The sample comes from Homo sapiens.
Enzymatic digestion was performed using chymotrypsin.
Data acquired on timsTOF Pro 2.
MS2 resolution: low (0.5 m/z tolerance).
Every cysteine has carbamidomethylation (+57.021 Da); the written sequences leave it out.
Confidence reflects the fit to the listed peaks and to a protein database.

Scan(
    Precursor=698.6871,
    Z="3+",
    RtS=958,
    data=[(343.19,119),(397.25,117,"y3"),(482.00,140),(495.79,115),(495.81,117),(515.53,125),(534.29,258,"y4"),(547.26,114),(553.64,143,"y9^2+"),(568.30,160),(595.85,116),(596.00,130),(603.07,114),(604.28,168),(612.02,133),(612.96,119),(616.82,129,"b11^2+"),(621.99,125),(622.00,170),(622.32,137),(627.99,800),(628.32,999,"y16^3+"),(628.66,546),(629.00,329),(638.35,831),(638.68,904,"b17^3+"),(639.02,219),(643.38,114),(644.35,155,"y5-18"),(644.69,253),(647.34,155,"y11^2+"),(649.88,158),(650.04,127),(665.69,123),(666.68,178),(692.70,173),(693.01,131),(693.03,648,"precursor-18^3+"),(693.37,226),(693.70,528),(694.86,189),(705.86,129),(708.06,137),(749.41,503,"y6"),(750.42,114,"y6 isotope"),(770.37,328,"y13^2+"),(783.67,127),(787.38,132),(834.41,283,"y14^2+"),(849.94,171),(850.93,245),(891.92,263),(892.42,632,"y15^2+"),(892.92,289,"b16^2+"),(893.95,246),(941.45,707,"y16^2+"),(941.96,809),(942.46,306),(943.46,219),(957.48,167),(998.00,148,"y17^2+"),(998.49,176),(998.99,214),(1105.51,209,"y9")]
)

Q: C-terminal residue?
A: Tyrosine, symbol Y.

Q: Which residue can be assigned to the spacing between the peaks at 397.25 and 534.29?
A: The step is 137.04; histidine (H) has residue mass 137.06 and matches it.

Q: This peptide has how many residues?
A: Its length is 18 residues.

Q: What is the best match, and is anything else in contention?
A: VLVDKMDSTDQISKHSKY
Confidence: very high
Close rivals: none in contention

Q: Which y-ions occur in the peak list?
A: y3, y4, y6, y9, y11, y13, y14, y15, y16 and y17.

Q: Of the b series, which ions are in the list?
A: b11, b16 and b17.

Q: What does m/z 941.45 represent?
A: Assignment for m/z 941.45: y16^2+, i.e. the last 16 residues (VDKMDSTDQISKHSKY), charge 2+.

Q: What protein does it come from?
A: Interphotoreceptor matrix proteoglycan 2 (IMPG2, Q9BZV3), residues 650 to 667.